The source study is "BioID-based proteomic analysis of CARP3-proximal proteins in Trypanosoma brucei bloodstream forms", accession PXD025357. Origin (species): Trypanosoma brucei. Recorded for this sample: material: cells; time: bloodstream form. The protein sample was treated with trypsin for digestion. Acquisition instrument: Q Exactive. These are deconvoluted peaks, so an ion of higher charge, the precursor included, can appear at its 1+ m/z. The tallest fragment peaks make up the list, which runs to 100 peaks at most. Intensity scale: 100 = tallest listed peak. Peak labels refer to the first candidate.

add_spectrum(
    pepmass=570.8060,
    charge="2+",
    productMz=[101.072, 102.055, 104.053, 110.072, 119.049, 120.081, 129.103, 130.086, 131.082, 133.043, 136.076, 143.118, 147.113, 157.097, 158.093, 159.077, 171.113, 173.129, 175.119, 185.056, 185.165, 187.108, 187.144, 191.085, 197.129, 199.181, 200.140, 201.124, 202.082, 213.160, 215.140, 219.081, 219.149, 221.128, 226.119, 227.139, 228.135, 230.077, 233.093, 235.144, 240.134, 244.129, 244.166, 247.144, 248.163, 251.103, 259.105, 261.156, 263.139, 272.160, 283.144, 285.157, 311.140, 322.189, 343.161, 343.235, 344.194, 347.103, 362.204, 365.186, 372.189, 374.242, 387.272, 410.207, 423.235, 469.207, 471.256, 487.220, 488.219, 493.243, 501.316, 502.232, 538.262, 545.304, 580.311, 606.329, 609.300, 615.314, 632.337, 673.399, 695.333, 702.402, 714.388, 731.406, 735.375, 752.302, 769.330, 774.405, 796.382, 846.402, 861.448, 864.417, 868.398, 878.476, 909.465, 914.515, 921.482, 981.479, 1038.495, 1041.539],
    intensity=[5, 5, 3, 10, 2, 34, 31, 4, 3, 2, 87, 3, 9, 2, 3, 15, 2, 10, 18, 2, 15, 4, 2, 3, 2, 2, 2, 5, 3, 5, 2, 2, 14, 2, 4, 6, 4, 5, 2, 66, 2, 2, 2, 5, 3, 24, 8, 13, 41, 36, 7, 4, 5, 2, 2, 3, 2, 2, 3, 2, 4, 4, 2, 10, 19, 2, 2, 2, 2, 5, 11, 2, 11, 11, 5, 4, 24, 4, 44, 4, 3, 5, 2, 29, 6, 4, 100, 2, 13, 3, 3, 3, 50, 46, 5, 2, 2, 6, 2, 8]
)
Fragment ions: 147.11 y(1) +K; 261.16 y(2) +N; 374.24 y(3) +L; 545.30 y(5) +GN; 632.34 y(6) +S; 731.41 y(7) +V; 878.48 y(8) +F; 1041.54 y(9) +Y; 263.14 b(2) +VY; 410.21 b(3) +F; 129.10 y(1)-H2O; 130.09 y(1)-NH3; 244.13 y(2)-NH3; 471.26 y(4)-NH3; 615.31 y(6)-NH3; 861.45 y(8)-NH3; 235.14 a(2); 187.11 int(VS); 200.14 int(NL-CO); 219.15 int(FV-CO); 228.14 int(NL); 247.14 int(FV); 259.11 int(SGN); 283.14 int(YF-CO); 285.16 int(GNL); 311.14 int(YF); 372.19 int(SGNL); 120.08 Imm-F; 136.08 Imm-Y
Hits:
#1 VYFVSGNLNK, 0.99
Modified residues: none
Elemental formula: C53H81N13O15
Monoisotopic mass: 1139.5975 Da
Mass error: -0.1 ppm
Explained intensity: 48%
Taxon: Trypanosoma brucei
Residues whose order the peaks leave open: G6-N7